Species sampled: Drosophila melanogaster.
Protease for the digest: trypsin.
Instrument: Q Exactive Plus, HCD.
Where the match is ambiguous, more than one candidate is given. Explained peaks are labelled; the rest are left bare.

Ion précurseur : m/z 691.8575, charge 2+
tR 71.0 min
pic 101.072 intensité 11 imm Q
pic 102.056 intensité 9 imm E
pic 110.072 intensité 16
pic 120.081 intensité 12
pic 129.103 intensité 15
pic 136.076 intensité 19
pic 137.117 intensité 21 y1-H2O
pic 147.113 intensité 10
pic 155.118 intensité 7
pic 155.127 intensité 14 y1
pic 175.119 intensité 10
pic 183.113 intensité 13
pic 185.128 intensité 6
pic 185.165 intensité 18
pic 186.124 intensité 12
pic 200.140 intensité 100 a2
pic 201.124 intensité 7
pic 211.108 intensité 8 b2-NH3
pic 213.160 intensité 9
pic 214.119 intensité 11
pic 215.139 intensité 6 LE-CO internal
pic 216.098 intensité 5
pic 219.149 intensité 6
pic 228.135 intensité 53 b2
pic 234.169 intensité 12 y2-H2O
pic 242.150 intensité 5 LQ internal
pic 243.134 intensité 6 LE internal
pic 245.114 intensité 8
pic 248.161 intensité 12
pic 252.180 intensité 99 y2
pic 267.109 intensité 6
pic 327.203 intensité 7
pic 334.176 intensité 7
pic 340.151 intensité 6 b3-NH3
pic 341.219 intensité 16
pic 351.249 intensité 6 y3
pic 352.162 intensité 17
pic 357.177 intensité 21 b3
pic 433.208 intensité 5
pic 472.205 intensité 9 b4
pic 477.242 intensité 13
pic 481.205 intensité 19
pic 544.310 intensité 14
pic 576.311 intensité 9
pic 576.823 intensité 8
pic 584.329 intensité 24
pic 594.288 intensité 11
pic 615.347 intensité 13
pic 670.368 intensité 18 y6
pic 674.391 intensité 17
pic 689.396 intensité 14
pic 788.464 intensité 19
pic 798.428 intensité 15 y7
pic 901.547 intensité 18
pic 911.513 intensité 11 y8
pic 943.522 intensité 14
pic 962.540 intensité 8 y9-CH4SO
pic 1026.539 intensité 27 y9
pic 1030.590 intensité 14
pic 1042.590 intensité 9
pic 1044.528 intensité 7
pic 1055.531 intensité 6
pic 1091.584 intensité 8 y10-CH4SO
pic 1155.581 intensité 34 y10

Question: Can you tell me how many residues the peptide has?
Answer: Its length is 12 residues.

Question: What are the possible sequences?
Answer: NLEDLQTM[+15.9949]AVPK[+8.0142] [99%]

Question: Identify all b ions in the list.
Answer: b2, b3 and b4.

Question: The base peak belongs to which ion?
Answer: The m/z 200.140 peak is a2, meaning the first 2 residues (NL), charge 1+, minus CO.

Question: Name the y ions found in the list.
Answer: y1, y2, y3, y6, y7, y8, y9 and y10.

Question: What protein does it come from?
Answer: Lariat debranching enzyme (ldbr, Q9VSD7), residues 45 to 56.